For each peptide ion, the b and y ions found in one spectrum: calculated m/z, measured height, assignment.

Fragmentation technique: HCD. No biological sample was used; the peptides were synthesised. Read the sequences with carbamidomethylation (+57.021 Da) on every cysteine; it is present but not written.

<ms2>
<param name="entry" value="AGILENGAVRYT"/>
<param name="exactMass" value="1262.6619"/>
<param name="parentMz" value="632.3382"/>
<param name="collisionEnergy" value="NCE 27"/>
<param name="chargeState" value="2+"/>
<peakList>
<peak mz="120.066" intensity="3" annotation="y1"/>
<peak mz="129.066" intensity="2" annotation="b2"/>
<peak mz="242.150" intensity="100" annotation="b3"/>
<peak mz="283.129" intensity="12" annotation="y2"/>
<peak mz="355.234" intensity="23" annotation="b4"/>
<peak mz="390.704" intensity="1" annotation="y7²⁺"/>
<peak mz="439.230" intensity="42" annotation="y3"/>
<peak mz="455.225" intensity="1" annotation="y8²⁺"/>
<peak mz="484.277" intensity="13" annotation="b5"/>
<peak mz="491.277" intensity="14" annotation="b10²⁺"/>
<peak mz="511.767" intensity="16" annotation="y9²⁺"/>
<peak mz="538.298" intensity="25" annotation="y4"/>
<peak mz="568.309" intensity="5" annotation="y10²⁺"/>
<peak mz="572.809" intensity="4" annotation="b11²⁺"/>
<peak mz="596.820" intensity="1" annotation="y11²⁺"/>
<peak mz="598.320" intensity="4" annotation="b6"/>
<peak mz="609.336" intensity="15" annotation="y5"/>
<peak mz="655.341" intensity="2" annotation="b7"/>
<peak mz="666.357" intensity="49" annotation="y6"/>
<peak mz="726.378" intensity="2" annotation="b8"/>
<peak mz="780.400" intensity="90" annotation="y7"/>
<peak mz="825.446" intensity="3" annotation="b9"/>
<peak mz="909.442" intensity="90" annotation="y8"/>
<peak mz="981.548" intensity="8" annotation="b10"/>
<peak mz="1022.527" intensity="45" annotation="y9"/>
<peak mz="1135.611" intensity="1" annotation="y10"/>
<peak mz="1144.611" intensity="1" annotation="b11"/>
<peak mz="1192.632" intensity="1" annotation="y11"/>
</peakList>
</ms2>

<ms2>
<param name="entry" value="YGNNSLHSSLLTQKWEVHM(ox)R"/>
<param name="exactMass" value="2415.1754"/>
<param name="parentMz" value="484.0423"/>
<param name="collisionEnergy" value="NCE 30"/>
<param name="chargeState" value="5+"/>
<peakList>
<peak mz="175.119" intensity="24" annotation="y1"/>
<peak mz="221.092" intensity="30" annotation="b2"/>
<peak mz="230.110" intensity="42" annotation="y3²⁺"/>
<peak mz="279.644" intensity="34" annotation="y4²⁺"/>
<peak mz="322.154" intensity="18" annotation="y2"/>
<peak mz="410.873" intensity="7" annotation="y9³⁺"/>
<peak mz="437.205" intensity="40" annotation="y6²⁺"/>
<peak mz="448.568" intensity="7" annotation="y10³⁺"/>
<peak mz="459.213" intensity="35" annotation="y3"/>
<peak mz="501.253" intensity="41" annotation="y7²⁺"/>
<peak mz="544.284" intensity="22" annotation="y13³⁺"/>
<peak mz="558.282" intensity="27" annotation="y4"/>
<peak mz="565.282" intensity="23" annotation="y8²⁺"/>
<peak mz="589.970" intensity="46" annotation="y14³⁺"/>
<peak mz="615.806" intensity="100" annotation="y9²⁺"/>
<peak mz="620.308" intensity="9" annotation="b16³⁺"/>
<peak mz="656.676" intensity="27" annotation="y16³⁺"/>
<peak mz="672.348" intensity="46" annotation="y10²⁺"/>
<peak mz="687.324" intensity="44" annotation="y5"/>
<peak mz="694.690" intensity="38" annotation="y17³⁺"/>
<peak mz="728.890" intensity="9" annotation="y11²⁺"/>
<peak mz="772.397" intensity="22" annotation="b14²⁺"/>
<peak mz="772.406" intensity="22" annotation="y12²⁺"/>
<peak mz="815.922" intensity="37" annotation="y13²⁺"/>
<peak mz="873.385" intensity="54" annotation="b8"/>
<peak mz="873.404" intensity="54" annotation="y6"/>
<peak mz="884.452" intensity="8" annotation="y14²⁺"/>
<peak mz="1001.499" intensity="19" annotation="y7"/>
<peak mz="1073.501" intensity="10" annotation="b10"/>
</peakList>
</ms2>

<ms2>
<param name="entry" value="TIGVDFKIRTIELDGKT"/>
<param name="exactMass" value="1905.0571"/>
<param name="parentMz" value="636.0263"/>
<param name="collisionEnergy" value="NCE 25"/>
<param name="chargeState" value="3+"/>
<peakList>
<peak mz="120.066" intensity="11" annotation="y1"/>
<peak mz="215.139" intensity="22" annotation="b2"/>
<peak mz="272.160" intensity="5" annotation="b3"/>
<peak mz="305.182" intensity="10" annotation="y3"/>
<peak mz="371.229" intensity="3" annotation="b4"/>
<peak mz="420.209" intensity="3" annotation="y4"/>
<peak mz="486.256" intensity="2" annotation="b5"/>
<peak mz="687.393" intensity="3" annotation="b12²⁺"/>
<peak mz="710.912" intensity="6" annotation="y12²⁺"/>
<peak mz="768.425" intensity="13" annotation="y13²⁺"/>
<peak mz="801.448" intensity="15" annotation="b14²⁺"/>
<peak mz="817.959" intensity="5" annotation="y14²⁺"/>
<peak mz="846.470" intensity="100" annotation="y15²⁺"/>
<peak mz="903.012" intensity="3" annotation="y16²⁺"/>
</peakList>
</ms2>

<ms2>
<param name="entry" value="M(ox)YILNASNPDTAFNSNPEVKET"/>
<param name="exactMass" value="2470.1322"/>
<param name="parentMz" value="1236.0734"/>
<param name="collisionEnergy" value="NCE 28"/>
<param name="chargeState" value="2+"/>
<peakList>
<peak mz="311.106" intensity="63" annotation="b2"/>
<peak mz="377.203" intensity="32" annotation="y3"/>
<peak mz="424.190" intensity="100" annotation="b3"/>
<peak mz="476.271" intensity="12" annotation="y4"/>
<peak mz="537.274" intensity="10" annotation="b4"/>
<peak mz="651.317" intensity="7" annotation="b5"/>
<peak mz="702.367" intensity="42" annotation="y6"/>
<peak mz="722.354" intensity="21" annotation="b6"/>
<peak mz="809.386" intensity="6" annotation="b7"/>
<peak mz="816.410" intensity="10" annotation="y7"/>
<peak mz="903.442" intensity="10" annotation="y8"/>
<peak mz="923.429" intensity="5" annotation="b8"/>
<peak mz="1017.485" intensity="13" annotation="y9"/>
<peak mz="1164.553" intensity="11" annotation="y10"/>
<peak mz="1235.590" intensity="5" annotation="y11"/>
<peak mz="1336.638" intensity="8" annotation="y12"/>
<peak mz="1548.718" intensity="26" annotation="y14"/>
<peak mz="1662.761" intensity="5" annotation="y15"/>
<peak mz="1749.793" intensity="6" annotation="y16"/>
<peak mz="1934.873" intensity="4" annotation="y18"/>
</peakList>
</ms2>

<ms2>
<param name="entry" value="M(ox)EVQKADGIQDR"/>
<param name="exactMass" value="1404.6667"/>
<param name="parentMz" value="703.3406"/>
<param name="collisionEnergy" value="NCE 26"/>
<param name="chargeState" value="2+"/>
<peakList>
<peak mz="175.119" intensity="1" annotation="y1"/>
<peak mz="277.085" intensity="2" annotation="b2"/>
<peak mz="376.154" intensity="2" annotation="b3"/>
<peak mz="504.212" intensity="1" annotation="b4"/>
<peak mz="565.302" intensity="2" annotation="y10²⁺"/>
<peak mz="588.310" intensity="2" annotation="y5"/>
<peak mz="632.307" intensity="1" annotation="b5"/>
<peak mz="703.337" intensity="100" annotation="y6"/>
<peak mz="703.344" intensity="100" annotation="b6"/>
<peak mz="774.374" intensity="3" annotation="y7"/>
<peak mz="818.371" intensity="2" annotation="b7"/>
<peak mz="902.469" intensity="2" annotation="y8"/>
<peak mz="1030.528" intensity="2" annotation="y9"/>
<peak mz="1129.596" intensity="1" annotation="y10"/>
<peak mz="1231.562" intensity="1" annotation="b11"/>
</peakList>
</ms2>

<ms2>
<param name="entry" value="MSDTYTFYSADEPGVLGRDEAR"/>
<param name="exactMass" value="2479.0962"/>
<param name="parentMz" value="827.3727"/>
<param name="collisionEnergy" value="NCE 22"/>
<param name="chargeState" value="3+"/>
<peakList>
<peak mz="219.080" intensity="11" annotation="b2"/>
<peak mz="246.156" intensity="4" annotation="y2"/>
<peak mz="334.107" intensity="11" annotation="b3"/>
<peak mz="375.199" intensity="1" annotation="y3"/>
<peak mz="435.154" intensity="17" annotation="b4"/>
<peak mz="535.291" intensity="7" annotation="y10²⁺"/>
<peak mz="598.218" intensity="15" annotation="b5"/>
<peak mz="599.812" intensity="14" annotation="y11²⁺"/>
<peak mz="657.326" intensity="10" annotation="y12²⁺"/>
<peak mz="692.844" intensity="17" annotation="y13²⁺"/>
<peak mz="699.265" intensity="9" annotation="b6"/>
<peak mz="736.360" intensity="51" annotation="y14²⁺"/>
<peak mz="817.892" intensity="88" annotation="y15²⁺"/>
<peak mz="846.334" intensity="7" annotation="b7"/>
<peak mz="891.426" intensity="58" annotation="y16²⁺"/>
<peak mz="941.950" intensity="100" annotation="y17²⁺"/>
<peak mz="1009.397" intensity="4" annotation="b8"/>
<peak mz="1023.482" intensity="33" annotation="y18²⁺"/>
<peak mz="1074.006" intensity="15" annotation="y19²⁺"/>
<peak mz="1131.519" intensity="21" annotation="y20²⁺"/>
<peak mz="1175.035" intensity="17" annotation="y21²⁺"/>
</peakList>
</ms2>

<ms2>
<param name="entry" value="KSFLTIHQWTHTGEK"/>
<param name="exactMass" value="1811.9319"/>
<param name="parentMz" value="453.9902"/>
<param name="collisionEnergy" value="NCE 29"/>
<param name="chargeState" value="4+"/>
<peakList>
<peak mz="147.113" intensity="36" annotation="y1"/>
<peak mz="216.134" intensity="5" annotation="b2"/>
<peak mz="286.145" intensity="11" annotation="y5²⁺"/>
<peak mz="333.177" intensity="25" annotation="y3"/>
<peak mz="363.203" intensity="4" annotation="b3"/>
<peak mz="375.181" intensity="26" annotation="y9³⁺"/>
<peak mz="412.876" intensity="5" annotation="y10³⁺"/>
<peak mz="414.242" intensity="5" annotation="b7²⁺"/>
<peak mz="429.709" intensity="5" annotation="y7²⁺"/>
<peak mz="434.225" intensity="51" annotation="y4"/>
<peak mz="446.558" intensity="7" annotation="y11³⁺"/>
<peak mz="476.287" intensity="6" annotation="b4"/>
<peak mz="478.272" intensity="5" annotation="b8²⁺"/>
<peak mz="484.253" intensity="12" annotation="y12³⁺"/>
<peak mz="493.738" intensity="9" annotation="y8²⁺"/>
<peak mz="494.261" intensity="15" annotation="b12³⁺"/>
<peak mz="533.276" intensity="17" annotation="y13³⁺"/>
<peak mz="556.283" intensity="18" annotation="b14³⁺"/>
<peak mz="562.268" intensity="94" annotation="y9²⁺"/>
<peak mz="571.283" intensity="20" annotation="y5"/>
<peak mz="577.334" intensity="10" annotation="b5"/>
<peak mz="618.810" intensity="20" annotation="y10²⁺"/>
<peak mz="621.835" intensity="4" annotation="b10²⁺"/>
<peak mz="669.333" intensity="64" annotation="y11²⁺"/>
<peak mz="672.331" intensity="11" annotation="y6"/>
<peak mz="690.419" intensity="8" annotation="b6"/>
<peak mz="725.875" intensity="100" annotation="y12²⁺"/>
<peak mz="799.410" intensity="14" annotation="y13²⁺"/>
<peak mz="858.410" intensity="23" annotation="y7"/>
<peak mz="986.469" intensity="15" annotation="y8"/>
<peak mz="1123.528" intensity="6" annotation="y9"/>
</peakList>
</ms2>

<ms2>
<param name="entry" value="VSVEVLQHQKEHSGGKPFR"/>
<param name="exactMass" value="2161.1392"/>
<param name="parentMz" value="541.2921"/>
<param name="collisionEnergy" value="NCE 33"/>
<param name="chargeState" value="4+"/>
<peakList>
<peak mz="175.119" intensity="16" annotation="y1"/>
<peak mz="187.108" intensity="29" annotation="b2"/>
<peak mz="415.219" intensity="10" annotation="b4"/>
<peak mz="419.240" intensity="9" annotation="y3"/>
<peak mz="443.238" intensity="12" annotation="y8²⁺"/>
<peak mz="469.913" intensity="6" annotation="y12³⁺"/>
<peak mz="550.294" intensity="12" annotation="y14³⁺"/>
<peak mz="571.807" intensity="8" annotation="y10²⁺"/>
<peak mz="583.317" intensity="42" annotation="y15³⁺"/>
<peak mz="614.327" intensity="14" annotation="b17³⁺"/>
<peak mz="626.331" intensity="63" annotation="y16³⁺"/>
<peak mz="659.354" intensity="59" annotation="y17³⁺"/>
<peak mz="661.378" intensity="8" annotation="y6"/>
<peak mz="688.364" intensity="100" annotation="y18³⁺"/>
<peak mz="704.366" intensity="34" annotation="y12²⁺"/>
<peak mz="748.410" intensity="12" annotation="y7"/>
<peak mz="768.395" intensity="15" annotation="y13²⁺"/>
<peak mz="824.937" intensity="18" annotation="y14²⁺"/>
<peak mz="874.471" intensity="15" annotation="y15²⁺"/>
<peak mz="938.992" intensity="11" annotation="y16²⁺"/>
</peakList>
</ms2>

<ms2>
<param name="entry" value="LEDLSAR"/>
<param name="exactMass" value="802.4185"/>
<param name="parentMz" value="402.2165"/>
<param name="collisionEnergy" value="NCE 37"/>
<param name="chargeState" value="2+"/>
<peakList>
<peak mz="175.119" intensity="56" annotation="y1"/>
<peak mz="223.640" intensity="1" annotation="y4²⁺"/>
<peak mz="243.134" intensity="14" annotation="b2"/>
<peak mz="246.156" intensity="11" annotation="y2"/>
<peak mz="333.188" intensity="31" annotation="y3"/>
<peak mz="358.161" intensity="8" annotation="b3"/>
<peak mz="446.272" intensity="100" annotation="y4"/>
<peak mz="561.299" intensity="91" annotation="y5"/>
<peak mz="690.342" intensity="52" annotation="y6"/>
</peakList>
</ms2>

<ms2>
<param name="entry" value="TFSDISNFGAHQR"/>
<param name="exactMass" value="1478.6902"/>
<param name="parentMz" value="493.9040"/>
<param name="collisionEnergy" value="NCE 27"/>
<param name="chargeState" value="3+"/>
<peakList>
<peak mz="175.119" intensity="4" annotation="y1"/>
<peak mz="220.622" intensity="1" annotation="y3²⁺"/>
<peak mz="249.123" intensity="23" annotation="b2"/>
<peak mz="256.140" intensity="1" annotation="y4²⁺"/>
<peak mz="284.651" intensity="2" annotation="y5²⁺"/>
<peak mz="303.178" intensity="8" annotation="y2"/>
<peak mz="336.155" intensity="2" annotation="b3"/>
<peak mz="358.185" intensity="3" annotation="y6²⁺"/>
<peak mz="415.207" intensity="5" annotation="y7²⁺"/>
<peak mz="440.236" intensity="9" annotation="y3"/>
<peak mz="451.182" intensity="2" annotation="b4"/>
<peak mz="458.723" intensity="25" annotation="y8²⁺"/>
<peak mz="511.274" intensity="6" annotation="y4"/>
<peak mz="515.265" intensity="22" annotation="y9²⁺"/>
<peak mz="564.266" intensity="3" annotation="b5"/>
<peak mz="568.295" intensity="28" annotation="y5"/>
<peak mz="572.778" intensity="15" annotation="y10²⁺"/>
<peak mz="589.267" intensity="1" annotation="b11²⁺"/>
<peak mz="616.294" intensity="100" annotation="y11²⁺"/>
<peak mz="689.829" intensity="6" annotation="y12²⁺"/>
<peak mz="715.363" intensity="13" annotation="y6"/>
<peak mz="765.341" intensity="1" annotation="b7"/>
<peak mz="829.406" intensity="9" annotation="y7"/>
<peak mz="912.410" intensity="1" annotation="b8"/>
<peak mz="916.438" intensity="17" annotation="y8"/>
<peak mz="1029.522" intensity="1" annotation="y9"/>
<peak mz="1144.549" intensity="1" annotation="y10"/>
</peakList>
</ms2>

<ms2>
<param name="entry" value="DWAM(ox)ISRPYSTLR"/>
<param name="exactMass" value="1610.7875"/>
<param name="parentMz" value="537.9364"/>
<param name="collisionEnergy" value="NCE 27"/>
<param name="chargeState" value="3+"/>
<peakList>
<peak mz="175.119" intensity="2" annotation="y1"/>
<peak mz="288.203" intensity="1" annotation="y2"/>
<peak mz="302.114" intensity="19" annotation="b2"/>
<peak mz="368.703" intensity="1" annotation="y6²⁺"/>
<peak mz="373.151" intensity="5" annotation="b3"/>
<peak mz="438.705" intensity="1" annotation="b7²⁺"/>
<peak mz="446.754" intensity="3" annotation="y7²⁺"/>
<peak mz="476.283" intensity="1" annotation="y4"/>
<peak mz="490.270" intensity="15" annotation="y8²⁺"/>
<peak mz="520.186" intensity="3" annotation="b4"/>
<peak mz="546.812" intensity="16" annotation="y9²⁺"/>
<peak mz="620.329" intensity="29" annotation="y10²⁺"/>
<peak mz="633.270" intensity="1" annotation="b5"/>
<peak mz="639.346" intensity="1" annotation="y5"/>
<peak mz="655.848" intensity="100" annotation="y11²⁺"/>
<peak mz="736.399" intensity="5" annotation="y6"/>
<peak mz="748.888" intensity="1" annotation="y12²⁺"/>
<peak mz="876.403" intensity="1" annotation="b7"/>
</peakList>
</ms2>

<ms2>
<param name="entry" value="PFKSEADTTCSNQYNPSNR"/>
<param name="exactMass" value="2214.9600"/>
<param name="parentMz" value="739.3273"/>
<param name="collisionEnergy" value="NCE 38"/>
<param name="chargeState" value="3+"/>
<peakList>
<peak mz="175.119" intensity="18" annotation="y1"/>
<peak mz="237.127" intensity="9" annotation="y4²⁺"/>
<peak mz="245.128" intensity="9" annotation="b2"/>
<peak mz="373.223" intensity="13" annotation="b3"/>
<peak mz="376.194" intensity="7" annotation="y3"/>
<peak mz="473.247" intensity="100" annotation="y4"/>
<peak mz="587.290" intensity="51" annotation="y5"/>
<peak mz="750.353" intensity="53" annotation="y6"/>
<peak mz="775.362" intensity="10" annotation="b7"/>
<peak mz="878.411" intensity="18" annotation="y7"/>
<peak mz="992.454" intensity="11" annotation="y8"/>
<peak mz="1079.486" intensity="15" annotation="y9"/>
</peakList>
</ms2>

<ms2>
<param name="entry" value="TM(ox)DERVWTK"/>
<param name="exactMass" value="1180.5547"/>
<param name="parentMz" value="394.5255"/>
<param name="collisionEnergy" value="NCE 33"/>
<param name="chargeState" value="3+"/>
<peakList>
<peak mz="147.113" intensity="100" annotation="y1"/>
<peak mz="248.160" intensity="40" annotation="y2"/>
<peak mz="249.090" intensity="28" annotation="b2"/>
<peak mz="345.208" intensity="18" annotation="y5²⁺"/>
<peak mz="364.117" intensity="13" annotation="b3"/>
<peak mz="409.730" intensity="95" annotation="y6²⁺"/>
<peak mz="434.240" intensity="12" annotation="y3"/>
<peak mz="467.243" intensity="88" annotation="y7²⁺"/>
<peak mz="540.761" intensity="51" annotation="y8²⁺"/>
</peakList>
</ms2>

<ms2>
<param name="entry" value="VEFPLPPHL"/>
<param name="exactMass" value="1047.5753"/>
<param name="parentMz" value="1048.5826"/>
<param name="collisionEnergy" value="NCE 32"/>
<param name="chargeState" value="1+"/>
<peakList>
<peak mz="229.118" intensity="7" annotation="b2"/>
<peak mz="269.161" intensity="27" annotation="y2"/>
<peak mz="366.214" intensity="13" annotation="y3"/>
<peak mz="376.187" intensity="6" annotation="b3"/>
<peak mz="463.266" intensity="100" annotation="y4"/>
<peak mz="473.239" intensity="6" annotation="b4"/>
<peak mz="673.403" intensity="6" annotation="y6"/>
<peak mz="820.472" intensity="7" annotation="y7"/>
</peakList>
</ms2>